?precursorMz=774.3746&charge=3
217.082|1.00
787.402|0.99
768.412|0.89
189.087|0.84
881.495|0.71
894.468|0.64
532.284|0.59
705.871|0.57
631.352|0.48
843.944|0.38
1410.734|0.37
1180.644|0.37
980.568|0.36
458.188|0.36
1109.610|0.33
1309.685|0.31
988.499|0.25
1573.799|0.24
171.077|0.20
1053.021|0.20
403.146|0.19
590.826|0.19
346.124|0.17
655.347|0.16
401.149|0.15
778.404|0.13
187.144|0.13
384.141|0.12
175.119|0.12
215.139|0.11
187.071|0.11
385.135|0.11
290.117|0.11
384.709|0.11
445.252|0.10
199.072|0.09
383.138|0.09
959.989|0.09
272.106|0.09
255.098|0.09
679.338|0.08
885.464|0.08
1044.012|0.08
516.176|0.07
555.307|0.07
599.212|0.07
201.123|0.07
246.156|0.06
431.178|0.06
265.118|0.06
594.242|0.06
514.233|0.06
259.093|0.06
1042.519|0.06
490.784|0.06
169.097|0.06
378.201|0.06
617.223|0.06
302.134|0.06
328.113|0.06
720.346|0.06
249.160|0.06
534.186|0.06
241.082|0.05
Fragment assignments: 175.12 y1 +R | 246.16 y2 +A | 445.25 y4 +AQ | 532.28 y5 +S | 631.35 y6 +V | 768.41 y7 +H | 384.71 y7^2 | 881.50 y8 +L | 980.57 y9 +V | 490.78 y9^2 | 1109.61 y10 +E | 555.31 y10^2 | 1180.64 y11 +A | 590.83 y11^2 | 1309.69 y12 +E | 655.35 y12^2 | 1410.73 y13 +T | 705.87 y13^2 | 1573.80 y14 +Y | 787.40 y14^2 | 843.94 y15^2 +L | 894.47 y16^2 +T | 959.99 y17^2 +M | 988.50 y18^2 +G | 1053.02 y19^2 +E | 217.08 b2 +SE | 346.12 b3 +E | 403.15 b4 +G | 534.19 b5 +M | 778.40 y14-H2O^2 | 885.46 y16-H2O^2 | 1044.01 y19-H2O^2 | 199.07 b2-H2O | 328.11 b3-H2O | 385.14 b4-H2O | 516.18 b5-H2O | 617.22 b6-H2O | 189.09 a2 | 187.07 EG internal | 187.14 TL-CO internal | 215.14 TL internal | 241.08 EE-H2O internal | 259.09 EE internal | 265.12 YT internal | 272.11 GMT-H2O internal | 290.12 GMT internal | 302.13 TEA internal | 378.20 TLY internal | 431.18 TEAE internal
Matches:
#1 SEEGMTLYTEAEVLHVSAQAR [high]
PTMs: none
Theoretical neutral mass: 2320.1005 Da
Precursor error: +0.6 ppm
Matched intensity: 89%
Organism: Cupriavidus necator
Precursor neutral mass: 2320.102 Da

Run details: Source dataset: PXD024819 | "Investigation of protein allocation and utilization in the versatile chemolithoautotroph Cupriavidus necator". Sample origin: Cupriavidus necator H16. Sample conditions: strain: H16 (DSM 428); genome: GCA_000009285.2; material: whole cells; setting: chemostat steady state; medium: minimal medium, ammonium limitation (fructose carbon source); dilution rate: 0.25 per hour. enzyme=trypsin. Acquired on Q Exactive HF with HCD.